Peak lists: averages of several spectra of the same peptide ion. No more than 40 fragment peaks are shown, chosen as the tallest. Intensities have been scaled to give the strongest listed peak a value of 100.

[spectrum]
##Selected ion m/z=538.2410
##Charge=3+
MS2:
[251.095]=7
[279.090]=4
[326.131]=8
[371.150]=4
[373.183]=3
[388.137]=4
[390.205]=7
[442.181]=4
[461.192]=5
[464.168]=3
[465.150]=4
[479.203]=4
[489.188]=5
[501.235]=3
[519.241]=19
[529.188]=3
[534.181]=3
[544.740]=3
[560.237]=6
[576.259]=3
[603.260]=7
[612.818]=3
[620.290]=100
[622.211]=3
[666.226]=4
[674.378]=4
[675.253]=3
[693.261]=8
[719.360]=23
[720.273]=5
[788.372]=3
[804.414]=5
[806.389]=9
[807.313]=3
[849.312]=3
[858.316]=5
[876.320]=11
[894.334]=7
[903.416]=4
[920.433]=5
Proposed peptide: EVDYADNSVTENTR (prob. 90%)
Modified residues: none | Calculated mass: 1611.7013 Da | Intensity explained: 82% | Cleavages seen: 6 of 13 | Order not fixed by the main ion series: E1-D6, N12-R14
Identified fragments:
ion	m/z
internal DY-CO	251.095
internal DY	279.090
b3-H2O	326.131
y3-NH3	373.183
internal ADNS	388.137
y3	390.205
internal YADN	464.168
internal DYAD	465.150
b4-H2O	489.188
y4-H2O	501.235
y4	519.241
y10-H2O++	544.740
b5-H2O	560.237
y5-NH3	603.260
y5	620.290
b6-H2O	675.253
b6	693.261
y6	719.360
y7-H2O	788.372
y7	806.389
b7	807.313
b8-H2O	876.320
b8	894.334
y8-NH3	903.416
y8	920.433

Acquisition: The biological source of the sample is Zea mays. Fragmented by CID.